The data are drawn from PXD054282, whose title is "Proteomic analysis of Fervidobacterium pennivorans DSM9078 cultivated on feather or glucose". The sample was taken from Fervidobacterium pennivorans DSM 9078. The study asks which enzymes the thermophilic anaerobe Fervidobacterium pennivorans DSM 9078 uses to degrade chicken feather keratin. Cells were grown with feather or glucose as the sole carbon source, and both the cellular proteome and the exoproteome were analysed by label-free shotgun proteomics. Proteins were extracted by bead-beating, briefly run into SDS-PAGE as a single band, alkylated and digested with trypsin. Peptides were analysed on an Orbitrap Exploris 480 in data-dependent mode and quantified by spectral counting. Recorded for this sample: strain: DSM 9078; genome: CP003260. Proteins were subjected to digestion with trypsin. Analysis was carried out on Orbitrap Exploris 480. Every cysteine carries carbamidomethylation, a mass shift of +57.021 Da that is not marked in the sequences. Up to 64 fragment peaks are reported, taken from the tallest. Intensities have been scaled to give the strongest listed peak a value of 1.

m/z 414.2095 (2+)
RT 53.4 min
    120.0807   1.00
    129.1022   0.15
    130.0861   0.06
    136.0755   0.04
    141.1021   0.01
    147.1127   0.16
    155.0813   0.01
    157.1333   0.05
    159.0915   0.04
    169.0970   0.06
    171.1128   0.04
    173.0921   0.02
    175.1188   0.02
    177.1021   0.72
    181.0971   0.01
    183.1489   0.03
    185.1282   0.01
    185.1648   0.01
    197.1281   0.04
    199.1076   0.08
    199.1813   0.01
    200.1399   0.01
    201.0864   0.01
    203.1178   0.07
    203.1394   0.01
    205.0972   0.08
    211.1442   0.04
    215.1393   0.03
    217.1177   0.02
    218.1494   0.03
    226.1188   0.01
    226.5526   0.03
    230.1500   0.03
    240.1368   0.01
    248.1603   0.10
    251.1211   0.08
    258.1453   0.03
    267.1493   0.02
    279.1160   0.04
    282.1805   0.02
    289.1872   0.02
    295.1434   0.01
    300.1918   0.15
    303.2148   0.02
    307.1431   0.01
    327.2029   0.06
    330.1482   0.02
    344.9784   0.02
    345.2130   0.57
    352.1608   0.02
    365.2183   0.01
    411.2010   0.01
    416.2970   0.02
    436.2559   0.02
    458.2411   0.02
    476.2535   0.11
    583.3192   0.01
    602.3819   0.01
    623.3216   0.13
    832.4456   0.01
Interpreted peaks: 147.11 y1, 248.16 y2, 345.21 y3, 476.25 y4, 623.32 y5, 205.10 b2, 129.10 y1-H2O, 130.09 y1-NH3, 230.15 y2-H2O, 327.20 y3-H2O, 458.24 y4-H2O, 177.10 a2, 171.11 int(PT-CO), 181.10 int(PT-H2O), 199.11 int(PT), 251.12 int(FM-CO), 267.15 int(FF-CO), 279.12 int(FM), 295.14 int(FF), 330.15 int(MPT), 120.08 F immonium
Shortlist: {"GFFMPTK": "secure, 99%"}
Chemical formula: C40H58N8O9S | Precursor error: -0.4 ppm | Matched intensity: 78% | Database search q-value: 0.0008 | Protein match: Alcohol dehydrogenase, class IV (Ferpe_1132, H9UCJ0) | Protein positions: 2-8 | Measured neutral mass: 826.404 Da